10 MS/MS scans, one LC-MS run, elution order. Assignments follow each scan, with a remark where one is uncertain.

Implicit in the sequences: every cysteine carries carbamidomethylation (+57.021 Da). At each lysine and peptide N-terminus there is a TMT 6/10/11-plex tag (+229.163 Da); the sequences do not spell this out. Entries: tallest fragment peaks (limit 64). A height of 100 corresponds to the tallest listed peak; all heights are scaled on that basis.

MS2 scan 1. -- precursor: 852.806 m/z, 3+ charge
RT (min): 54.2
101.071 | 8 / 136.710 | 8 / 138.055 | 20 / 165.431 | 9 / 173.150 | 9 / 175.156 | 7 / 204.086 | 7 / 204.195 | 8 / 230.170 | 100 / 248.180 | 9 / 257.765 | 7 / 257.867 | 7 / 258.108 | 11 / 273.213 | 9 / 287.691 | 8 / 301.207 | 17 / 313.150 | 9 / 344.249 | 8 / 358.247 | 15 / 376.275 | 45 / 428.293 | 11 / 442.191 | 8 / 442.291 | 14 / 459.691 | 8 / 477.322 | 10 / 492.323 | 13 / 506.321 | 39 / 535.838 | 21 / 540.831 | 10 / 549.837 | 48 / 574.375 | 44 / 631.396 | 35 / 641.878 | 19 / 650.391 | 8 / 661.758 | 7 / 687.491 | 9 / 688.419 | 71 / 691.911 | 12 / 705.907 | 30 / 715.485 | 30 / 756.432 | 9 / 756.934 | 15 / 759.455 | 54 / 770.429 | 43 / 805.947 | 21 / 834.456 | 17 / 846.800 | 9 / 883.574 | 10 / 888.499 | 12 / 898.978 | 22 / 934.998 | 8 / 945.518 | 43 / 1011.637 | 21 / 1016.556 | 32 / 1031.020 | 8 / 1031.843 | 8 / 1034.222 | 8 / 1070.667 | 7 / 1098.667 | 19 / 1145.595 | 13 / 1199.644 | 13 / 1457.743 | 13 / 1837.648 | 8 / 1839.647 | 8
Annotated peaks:
  101.071 immonium Q
  230.170 intact tag
  258.108 internal QE
  273.213 a1
  287.691 y3²⁺
  301.207 b1
  313.150 internal QSP
  358.247 b3²⁺
  376.275 y1
  442.191 internal PSQE
  442.291 b5²⁺
  477.322 y2
  506.321 b6²⁺
  540.831 b7-H2O²⁺
  549.837 b7²⁺
  574.375 y3
  631.396 y4
  641.878 b9²⁺
  687.491 a3
  688.419 y5
  705.907 b10²⁺
  715.485 b3
  759.455 y6
  770.429 b11²⁺
  805.947 b12²⁺
  834.456 b13²⁺
  846.800 parent-NH3³⁺
  883.574 b5
  888.499 y7
  898.978 b14²⁺
  945.518 y8
  1011.637 b6
  1016.556 y9
  1070.667 a7
  1098.667 b7
  1145.595 y10
  1457.743 y13
Rank 1: AGKPAQSPSQEAGEAGGPTK with an M+1 precursor (near certain, 99%)
Chemical formula: C101[13C]12H186N27[15N]3O36
Calculated mass: 2554.3960 Da
Precursor neutral mass: 2555.396 Da (M+1 peak)

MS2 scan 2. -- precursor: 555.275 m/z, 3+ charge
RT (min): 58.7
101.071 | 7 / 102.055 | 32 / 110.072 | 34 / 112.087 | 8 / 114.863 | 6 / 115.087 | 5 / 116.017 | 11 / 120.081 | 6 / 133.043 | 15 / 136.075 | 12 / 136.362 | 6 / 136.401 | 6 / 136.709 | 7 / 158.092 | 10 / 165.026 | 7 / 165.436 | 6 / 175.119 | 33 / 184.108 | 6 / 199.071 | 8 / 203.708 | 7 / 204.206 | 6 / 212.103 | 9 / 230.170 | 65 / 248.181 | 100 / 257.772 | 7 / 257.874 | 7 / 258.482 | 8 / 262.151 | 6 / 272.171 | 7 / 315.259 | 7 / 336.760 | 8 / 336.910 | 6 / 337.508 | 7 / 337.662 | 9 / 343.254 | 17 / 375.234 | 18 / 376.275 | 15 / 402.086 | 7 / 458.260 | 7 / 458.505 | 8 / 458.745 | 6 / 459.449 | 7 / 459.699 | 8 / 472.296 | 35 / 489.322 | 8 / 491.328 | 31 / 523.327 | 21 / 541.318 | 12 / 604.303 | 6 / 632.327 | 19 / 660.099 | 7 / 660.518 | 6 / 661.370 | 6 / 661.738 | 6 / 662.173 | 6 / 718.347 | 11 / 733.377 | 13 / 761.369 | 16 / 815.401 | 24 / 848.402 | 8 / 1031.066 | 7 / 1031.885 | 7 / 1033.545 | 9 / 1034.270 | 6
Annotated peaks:
  102.055 immonium E
  112.087 immonium R-NH3
  133.043 immonium C(cam)
  158.092 y1-NH3
  175.119 y1
  230.170 intact tag
  262.151 y2
  315.259 a1
  343.254 b1
  375.234 y3
  472.296 b2
  604.303 y5
  632.327 b3
  718.347 y6
  733.377 a4
  761.369 b4
  815.401 y7
  848.402 b5
Rank 1: IECESPNNDLSR with an M+1 precursor (very likely, 90%)
Chemical formula: C64[13C]4H112N19[15N]O26S
Calculated mass: 1661.7882 Da
Precursor neutral mass: 1662.803 Da (M+1 peak)

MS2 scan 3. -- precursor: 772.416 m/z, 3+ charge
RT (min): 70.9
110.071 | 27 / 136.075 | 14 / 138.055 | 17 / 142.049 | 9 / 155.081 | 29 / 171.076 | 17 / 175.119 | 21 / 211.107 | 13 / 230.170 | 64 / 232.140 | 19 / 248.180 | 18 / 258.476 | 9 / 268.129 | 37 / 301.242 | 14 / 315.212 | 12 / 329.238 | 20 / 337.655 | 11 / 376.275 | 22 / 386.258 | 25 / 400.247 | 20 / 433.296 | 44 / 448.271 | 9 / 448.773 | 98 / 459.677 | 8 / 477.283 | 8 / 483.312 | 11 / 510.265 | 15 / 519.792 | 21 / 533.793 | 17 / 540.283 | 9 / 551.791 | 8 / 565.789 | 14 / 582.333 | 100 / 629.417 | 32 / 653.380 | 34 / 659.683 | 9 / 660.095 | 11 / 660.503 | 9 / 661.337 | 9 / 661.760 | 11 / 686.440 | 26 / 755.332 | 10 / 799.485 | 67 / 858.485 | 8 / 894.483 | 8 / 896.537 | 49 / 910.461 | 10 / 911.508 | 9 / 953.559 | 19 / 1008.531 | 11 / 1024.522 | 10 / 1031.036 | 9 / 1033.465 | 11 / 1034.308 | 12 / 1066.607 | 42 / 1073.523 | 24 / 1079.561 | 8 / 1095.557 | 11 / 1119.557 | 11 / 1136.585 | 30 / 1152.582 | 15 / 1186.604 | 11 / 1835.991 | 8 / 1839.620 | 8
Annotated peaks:
  155.081 internal GP
  171.076 internal P[+15.9949]G
  211.107 internal PP[+15.9949]
  230.170 intact tag
  268.129 internal GPP[+15.9949]
  301.242 a1
  315.212 y4²⁺
  329.238 b1
  376.275 y1
  386.258 b2
  400.247 y6²⁺
  433.296 y2
  448.773 y7²⁺
  477.283 y8²⁺
  483.312 b3
  629.417 y4
  653.380 b5
  686.440 y5
  799.485 y6
  894.483 b8
  896.537 y7
  953.559 y8
  1008.531 b9
  1066.607 y9
  1079.561 b10
  1119.557 b11-NH3
  1136.585 b11
Rank 1: VGPP[+15.9949]GPSGNAGP[+15.9949]P[+15.9949]GPP[+15.9949]GPVGK (likely, 70%)
Precursor neutral mass: 2314.226 Da

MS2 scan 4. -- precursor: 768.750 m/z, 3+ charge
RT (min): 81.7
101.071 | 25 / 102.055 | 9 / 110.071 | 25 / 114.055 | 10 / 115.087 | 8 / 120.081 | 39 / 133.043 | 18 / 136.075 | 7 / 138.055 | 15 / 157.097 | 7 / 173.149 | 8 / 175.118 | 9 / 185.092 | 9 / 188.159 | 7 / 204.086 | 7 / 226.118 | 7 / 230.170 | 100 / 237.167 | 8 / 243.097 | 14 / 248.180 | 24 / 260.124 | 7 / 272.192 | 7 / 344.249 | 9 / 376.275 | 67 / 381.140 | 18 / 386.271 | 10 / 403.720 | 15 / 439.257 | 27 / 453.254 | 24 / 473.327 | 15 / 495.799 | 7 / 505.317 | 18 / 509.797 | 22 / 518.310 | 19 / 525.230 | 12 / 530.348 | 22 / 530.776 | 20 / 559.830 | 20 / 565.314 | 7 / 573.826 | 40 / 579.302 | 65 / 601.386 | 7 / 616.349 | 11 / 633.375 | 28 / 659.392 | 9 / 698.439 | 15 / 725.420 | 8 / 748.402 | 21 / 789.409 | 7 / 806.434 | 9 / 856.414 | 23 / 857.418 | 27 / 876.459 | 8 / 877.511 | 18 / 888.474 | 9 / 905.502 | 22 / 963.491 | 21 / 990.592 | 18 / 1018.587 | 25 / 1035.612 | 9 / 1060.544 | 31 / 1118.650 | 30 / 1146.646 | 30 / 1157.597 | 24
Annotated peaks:
  101.071 immonium Q
  102.055 immonium E
  120.081 immonium F
  157.097 internal GV
  185.092 internal PS
  226.118 internal QP
  230.170 intact tag
  376.275 y1
  386.271 b1
  403.720 b5²⁺
  453.254 b6²⁺
  505.317 y2
  509.797 b7²⁺
  525.230 internal PPSQD
  530.776 y7²⁺
  565.314 b8-NH3²⁺
  573.826 b8²⁺
  579.302 y8²⁺
  616.349 y3-NH3
  633.375 y3
  748.402 y4
  789.409 b5-NH3
  806.434 b5
  876.459 y5
  877.511 a6
  888.474 b6-NH3
  905.502 b6
  963.491 y6
  990.592 a7
  1018.587 b7
  1060.544 y7
  1118.650 a8
  1146.646 b8
  1157.597 y8
Rank 1: RFSEGVLQPPSQDQEK with an M+1 precursor (near certain, 99%)
Chemical formula: C95[13C]8H165N25[15N]2O32
Calculated mass: 2302.2323 Da
Precursor neutral mass: 2303.228 Da (M+1 peak)

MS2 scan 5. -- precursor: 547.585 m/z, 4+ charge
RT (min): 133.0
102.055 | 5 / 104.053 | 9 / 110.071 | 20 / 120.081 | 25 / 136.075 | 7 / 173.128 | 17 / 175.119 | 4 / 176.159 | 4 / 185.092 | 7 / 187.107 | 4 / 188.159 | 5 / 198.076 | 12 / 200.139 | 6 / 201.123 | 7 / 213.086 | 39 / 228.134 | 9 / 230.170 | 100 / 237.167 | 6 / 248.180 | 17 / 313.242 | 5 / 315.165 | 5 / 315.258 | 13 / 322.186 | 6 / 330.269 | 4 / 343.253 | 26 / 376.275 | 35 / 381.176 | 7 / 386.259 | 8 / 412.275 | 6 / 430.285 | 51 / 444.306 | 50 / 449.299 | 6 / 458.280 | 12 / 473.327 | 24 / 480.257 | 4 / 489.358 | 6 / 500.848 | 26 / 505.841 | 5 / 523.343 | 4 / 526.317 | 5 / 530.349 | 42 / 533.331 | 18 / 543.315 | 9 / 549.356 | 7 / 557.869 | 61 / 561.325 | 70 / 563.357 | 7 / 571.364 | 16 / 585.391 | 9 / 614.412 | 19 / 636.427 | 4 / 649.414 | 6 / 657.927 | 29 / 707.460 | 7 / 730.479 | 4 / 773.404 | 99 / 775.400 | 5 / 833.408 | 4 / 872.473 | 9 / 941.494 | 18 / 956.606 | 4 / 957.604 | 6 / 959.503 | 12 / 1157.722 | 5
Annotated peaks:
  104.053 immonium M
  173.128 internal SL-CO
  185.092 internal PD-CO
  187.107 internal VS
  200.139 internal LN-CO
  201.123 internal SL
  213.086 internal PD
  228.134 internal LN
  230.170 intact tag
  237.167 y2²⁺
  315.165 internal SLN
  315.258 a1
  343.253 b1
  376.275 y1
  412.275 b2-H2O
  430.285 b2
  444.306 y4²⁺
  473.327 y2
  500.848 y5²⁺
  530.349 y3
  533.331 a3
  543.315 b3-H2O
  549.356 y6-NH3²⁺
  557.869 y6²⁺
  561.325 b3
  585.391 internal NLK
  614.412 y7²⁺
  649.414 y8-NH3²⁺
  657.927 y8²⁺
  707.460 y9²⁺
  773.404 b5
  872.473 b6
  941.494 b7-H2O
  959.503 b7
Rank 1: ISMPDVSLNLKGPK with an M+1 precursor (near certain, 99%)
Chemical formula: C90[13C]12H175N20[15N]3O26S
Calculated mass: 2185.3113 Da
Precursor neutral mass: 2186.311 Da (M+1 peak)

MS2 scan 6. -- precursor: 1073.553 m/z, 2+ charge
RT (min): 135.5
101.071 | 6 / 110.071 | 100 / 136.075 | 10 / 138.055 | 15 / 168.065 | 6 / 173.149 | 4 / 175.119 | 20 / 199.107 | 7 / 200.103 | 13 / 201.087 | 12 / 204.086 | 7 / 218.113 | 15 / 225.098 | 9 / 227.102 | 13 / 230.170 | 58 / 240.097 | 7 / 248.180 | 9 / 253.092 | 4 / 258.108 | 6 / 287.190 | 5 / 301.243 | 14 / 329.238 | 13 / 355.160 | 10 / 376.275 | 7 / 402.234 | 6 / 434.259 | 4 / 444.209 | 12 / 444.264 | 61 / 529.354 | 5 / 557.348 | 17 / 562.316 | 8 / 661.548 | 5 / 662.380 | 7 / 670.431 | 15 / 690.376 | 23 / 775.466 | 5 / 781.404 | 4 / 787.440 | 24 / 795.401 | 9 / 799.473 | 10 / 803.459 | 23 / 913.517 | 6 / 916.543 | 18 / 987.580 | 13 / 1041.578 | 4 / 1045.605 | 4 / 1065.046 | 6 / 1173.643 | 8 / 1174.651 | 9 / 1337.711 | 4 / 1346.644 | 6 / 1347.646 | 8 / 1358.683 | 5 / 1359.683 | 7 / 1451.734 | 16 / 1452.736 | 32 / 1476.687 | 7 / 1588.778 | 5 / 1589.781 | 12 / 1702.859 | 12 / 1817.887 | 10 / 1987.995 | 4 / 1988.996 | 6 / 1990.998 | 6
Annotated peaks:
  101.071 immonium Q
  175.119 y1
  230.170 intact tag
  301.243 a1
  329.238 b1
  444.264 b2
  529.354 a3
  557.348 b3
  670.431 b4
  787.440 y7
  799.473 b5
  913.517 b6
  1041.578 b7
  1346.644 y12
  1347.646 y12 isotope
  1358.683 b10
  1359.683 b10 isotope
  1588.778 y14
  1589.781 y14 isotope
Rank 1: VDILENQAMDVSNQLAR with an M+1 precursor (likely, 65%) or VDILENQAMDVSN[+0.9840]QLAR (long shot, 5%) or VDILENQAMDVSNQ[+0.9840]LAR (long shot, 5%)
Precursor neutral mass: 2145.091 Da (M+1 peak)

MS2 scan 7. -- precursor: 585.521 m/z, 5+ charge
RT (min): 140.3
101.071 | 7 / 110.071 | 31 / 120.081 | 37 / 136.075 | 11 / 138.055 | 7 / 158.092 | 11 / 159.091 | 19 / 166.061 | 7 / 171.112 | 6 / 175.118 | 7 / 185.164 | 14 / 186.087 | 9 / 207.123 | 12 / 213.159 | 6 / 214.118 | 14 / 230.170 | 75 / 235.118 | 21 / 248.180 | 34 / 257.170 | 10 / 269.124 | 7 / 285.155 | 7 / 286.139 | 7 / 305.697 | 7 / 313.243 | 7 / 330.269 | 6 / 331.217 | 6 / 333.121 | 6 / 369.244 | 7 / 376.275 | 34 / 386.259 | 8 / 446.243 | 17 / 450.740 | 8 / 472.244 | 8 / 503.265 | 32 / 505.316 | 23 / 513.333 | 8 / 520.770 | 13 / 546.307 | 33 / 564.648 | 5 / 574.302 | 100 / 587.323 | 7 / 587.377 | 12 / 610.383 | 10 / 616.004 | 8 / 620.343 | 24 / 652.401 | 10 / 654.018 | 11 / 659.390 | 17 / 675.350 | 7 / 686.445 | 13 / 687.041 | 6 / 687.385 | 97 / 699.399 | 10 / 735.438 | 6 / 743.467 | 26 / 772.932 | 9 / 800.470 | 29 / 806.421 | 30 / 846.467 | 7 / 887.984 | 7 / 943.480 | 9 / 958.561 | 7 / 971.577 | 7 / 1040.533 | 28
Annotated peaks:
  110.071 immonium H
  120.081 immonium F
  158.092 internal NA-CO
  159.091 immonium W
  185.164 internal LV-CO
  186.087 internal NA
  207.123 internal PH-CO
  213.159 internal LV
  214.118 internal VN
  230.170 intact tag
  235.118 internal PH
  285.155 internal VNA
  331.217 b1
  333.121 internal NAM[+15.9949]
  376.275 y1
  446.243 b2
  472.244 y5²⁺
  503.265 b3
  505.316 y2
  520.770 y6²⁺
  546.307 a4
  564.648 y9³⁺
  574.302 b4
  620.343 y3
  652.401 internal FFK
  659.390 a5
  675.350 y12³⁺
  687.385 b5
  699.399 y7²⁺
  772.932 y8²⁺
  800.470 b6
  806.421 y4
  846.467 y9²⁺
  943.480 y5
  1040.533 y6
Rank 1: TDGALLVNAM[+15.9949]FFKPHWDEK with an M+1 precursor (very likely, 95%)
Chemical formula: C127[13C]12H211N28[15N]3O35S
Calculated mass: 2921.5718 Da
Precursor neutral mass: 2922.569 Da (M+1 peak)

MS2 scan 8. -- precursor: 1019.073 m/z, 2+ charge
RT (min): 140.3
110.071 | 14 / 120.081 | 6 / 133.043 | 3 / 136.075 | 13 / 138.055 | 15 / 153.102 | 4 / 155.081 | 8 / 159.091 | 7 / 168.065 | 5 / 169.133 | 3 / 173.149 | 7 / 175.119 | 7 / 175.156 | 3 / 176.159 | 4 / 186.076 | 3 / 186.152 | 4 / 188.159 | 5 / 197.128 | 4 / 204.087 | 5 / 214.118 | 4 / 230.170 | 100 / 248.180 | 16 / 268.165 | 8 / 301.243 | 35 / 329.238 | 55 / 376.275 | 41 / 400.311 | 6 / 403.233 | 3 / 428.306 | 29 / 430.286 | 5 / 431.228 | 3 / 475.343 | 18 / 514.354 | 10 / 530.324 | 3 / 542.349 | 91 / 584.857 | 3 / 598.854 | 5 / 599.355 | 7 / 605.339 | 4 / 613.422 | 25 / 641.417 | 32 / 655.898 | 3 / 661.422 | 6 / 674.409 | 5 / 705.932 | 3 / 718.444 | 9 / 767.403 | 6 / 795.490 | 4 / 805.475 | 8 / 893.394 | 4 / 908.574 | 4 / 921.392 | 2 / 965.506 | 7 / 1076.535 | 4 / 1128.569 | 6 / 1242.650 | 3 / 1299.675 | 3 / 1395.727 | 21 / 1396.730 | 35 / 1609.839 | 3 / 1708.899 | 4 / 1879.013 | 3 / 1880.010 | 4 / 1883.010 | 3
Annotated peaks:
  133.043 immonium C(cam)
  136.075 immonium Y
  155.081 internal PG
  159.091 immonium W
  169.133 internal VP-CO
  197.128 internal VP
  214.118 internal VN
  230.170 intact tag
  268.165 internal PGL
  301.243 a1
  329.238 b1
  376.275 y1
  400.311 a2
  428.306 b2
  431.228 internal PGLY
  475.343 y2
  514.354 a3
  542.349 b3
  613.422 a4
  641.417 b4
  661.422 y3
  718.444 y4
  795.490 b6
  805.475 y5
  908.574 b7
  965.506 y6
  1128.569 y7
  1395.727 y10
  1396.730 y10 isotope
Rank 1: VVNVPGLYCSGWVK with an M+1 precursor (near certain, 99%)
Chemical formula: C89[13C]8H152N20[15N]2O23S
Calculated mass: 2035.1330 Da
Precursor neutral mass: 2036.131 Da (M+1 peak)

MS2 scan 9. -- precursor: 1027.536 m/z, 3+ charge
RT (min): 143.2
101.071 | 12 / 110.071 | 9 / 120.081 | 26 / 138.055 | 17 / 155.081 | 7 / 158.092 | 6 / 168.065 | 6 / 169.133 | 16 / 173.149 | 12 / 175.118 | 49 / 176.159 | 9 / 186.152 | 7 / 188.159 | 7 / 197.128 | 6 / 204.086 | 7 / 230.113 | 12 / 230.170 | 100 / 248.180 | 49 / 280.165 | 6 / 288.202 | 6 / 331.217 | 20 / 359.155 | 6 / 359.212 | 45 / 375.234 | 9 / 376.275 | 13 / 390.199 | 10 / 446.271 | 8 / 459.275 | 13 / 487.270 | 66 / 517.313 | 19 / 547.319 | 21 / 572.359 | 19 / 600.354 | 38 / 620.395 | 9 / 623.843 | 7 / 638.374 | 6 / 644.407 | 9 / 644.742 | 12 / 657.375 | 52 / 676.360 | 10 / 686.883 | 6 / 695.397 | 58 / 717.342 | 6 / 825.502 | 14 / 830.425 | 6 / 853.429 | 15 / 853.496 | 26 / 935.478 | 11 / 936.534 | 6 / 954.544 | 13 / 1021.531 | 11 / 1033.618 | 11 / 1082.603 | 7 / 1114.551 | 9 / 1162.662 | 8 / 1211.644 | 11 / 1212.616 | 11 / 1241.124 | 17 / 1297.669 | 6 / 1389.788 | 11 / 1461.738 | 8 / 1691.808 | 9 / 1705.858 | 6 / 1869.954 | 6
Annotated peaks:
  101.071 immonium Q
  120.081 immonium F
  155.081 internal GP
  158.092 y1-NH3
  169.133 internal PV-CO
  175.118 y1
  197.128 internal PV
  230.113 internal TQ
  230.170 intact tag
  288.202 y2
  331.217 a1
  359.155 internal TQE
  359.212 b1
  375.234 y3
  446.271 y4
  459.275 a2
  487.270 b2
  517.313 y7²⁺
  547.319 y5
  572.359 a3
  600.354 b3
  638.374 y9²⁺
  657.375 b4
  676.360 y6
  686.883 y10-NH3²⁺
  695.397 y10²⁺
  825.502 a6
  853.429 y12-NH3²⁺
  853.496 b6
  935.478 y13²⁺
  936.534 b7-H2O
  954.544 b7
  1021.531 parent-H2O³⁺
  1033.618 y7
  1082.603 b8
  1114.551 y16²⁺
  1162.662 y8
  1211.644 b9
  1212.616 y18²⁺
  1241.124 y19²⁺
  1297.669 y20²⁺
  1389.788 y10
  1691.808 b12
  1705.858 y12-NH3
  1869.954 y13
Rank 1: EQLGPVTQEFW[+31.9898]DNLEKETASLR (very likely, 85%)
Chemical formula: C130[13C]8H216N32[15N]2O45
Calculated mass: 3079.5868 Da
Precursor neutral mass: 3079.586 Da

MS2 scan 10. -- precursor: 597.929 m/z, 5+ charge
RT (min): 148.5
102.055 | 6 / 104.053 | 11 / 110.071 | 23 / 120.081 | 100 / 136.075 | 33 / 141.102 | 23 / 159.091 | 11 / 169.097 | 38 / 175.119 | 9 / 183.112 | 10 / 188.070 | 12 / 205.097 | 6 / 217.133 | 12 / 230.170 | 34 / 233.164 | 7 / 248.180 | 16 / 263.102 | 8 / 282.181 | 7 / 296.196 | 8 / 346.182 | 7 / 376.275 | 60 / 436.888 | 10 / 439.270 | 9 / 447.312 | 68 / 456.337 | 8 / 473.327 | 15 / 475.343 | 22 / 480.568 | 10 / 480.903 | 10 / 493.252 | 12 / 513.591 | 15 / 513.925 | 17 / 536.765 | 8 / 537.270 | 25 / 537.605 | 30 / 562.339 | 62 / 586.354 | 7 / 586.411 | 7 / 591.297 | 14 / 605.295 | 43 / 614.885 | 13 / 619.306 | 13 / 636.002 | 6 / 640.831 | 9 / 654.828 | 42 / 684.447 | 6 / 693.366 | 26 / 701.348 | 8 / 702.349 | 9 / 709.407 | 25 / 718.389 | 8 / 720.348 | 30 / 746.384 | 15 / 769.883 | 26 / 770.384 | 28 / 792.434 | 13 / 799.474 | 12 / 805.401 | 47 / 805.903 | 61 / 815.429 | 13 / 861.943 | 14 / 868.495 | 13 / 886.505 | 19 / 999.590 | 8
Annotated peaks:
  102.055 immonium E
  104.053 immonium M
  110.071 immonium H
  120.081 immonium F
  141.102 internal AP-CO
  169.097 internal AP
  230.170 intact tag
  263.102 internal FD
  282.181 internal PAL
  376.275 y1
  436.888 b10³⁺
  447.312 y2
  480.568 b11³⁺
  480.903 b11³⁺ isotope
  513.591 b12³⁺
  513.925 b12³⁺ isotope
  536.765 b8²⁺
  537.270 b13³⁺
  537.605 b13³⁺ isotope
  562.339 y3
  605.295 b9²⁺
  654.828 b10²⁺
  709.407 y4
  720.348 b11²⁺
  769.883 b12²⁺
  770.384 b12²⁺ isotope
  805.401 b13²⁺
  805.903 b13²⁺ isotope
  861.943 b14²⁺
Rank 1: GDLSGHFEHVMVALVTAPALFDAK with an M+2 precursor (very likely, 90%)
Chemical formula: C131[13C]8H217N31[15N]2O37S
Calculated mass: 2982.6043 Da
Precursor neutral mass: 2984.609 Da (M+2 peak)

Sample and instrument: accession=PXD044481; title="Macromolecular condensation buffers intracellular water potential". The sample comes from Mus musculus. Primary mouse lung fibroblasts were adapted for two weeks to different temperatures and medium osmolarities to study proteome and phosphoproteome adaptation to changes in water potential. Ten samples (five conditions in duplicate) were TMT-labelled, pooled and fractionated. Sample details: material: primary lung fibroblasts; tmt channels: control, hypoosmotic, hyperosmotic, low temperature, high temperature (duplicates) mixed in one run. Proteolytic enzyme: trypsin. Peptides were fragmented with HCD and the spectra were recorded on Q Exactive.